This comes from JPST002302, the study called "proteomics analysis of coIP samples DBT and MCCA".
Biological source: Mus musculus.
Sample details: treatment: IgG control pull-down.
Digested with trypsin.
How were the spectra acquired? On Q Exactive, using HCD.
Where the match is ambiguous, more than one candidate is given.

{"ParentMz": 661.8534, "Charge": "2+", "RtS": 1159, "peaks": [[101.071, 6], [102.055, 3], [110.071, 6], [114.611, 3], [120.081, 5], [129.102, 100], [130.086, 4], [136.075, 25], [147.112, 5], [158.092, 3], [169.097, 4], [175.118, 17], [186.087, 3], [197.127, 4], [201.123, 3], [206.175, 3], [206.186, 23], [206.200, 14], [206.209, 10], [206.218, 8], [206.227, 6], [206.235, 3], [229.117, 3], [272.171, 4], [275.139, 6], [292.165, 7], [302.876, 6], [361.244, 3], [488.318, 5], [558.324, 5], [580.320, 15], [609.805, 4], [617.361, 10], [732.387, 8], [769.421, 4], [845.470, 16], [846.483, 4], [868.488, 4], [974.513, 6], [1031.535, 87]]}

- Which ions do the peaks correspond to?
  175.118 y1, 488.318 y4, 617.361 y5, 732.387 y6, 845.470 y7, 974.513 y8, 1031.535 y9, 580.320 y10++, 292.165 b2, 158.092 y1-NH3, 275.139 b2-NH3, 201.123 SL internal, 229.117 LD internal, 102.055 immonium E, 136.075 immonium Y

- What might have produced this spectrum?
  YKGELDESLLR (0.99)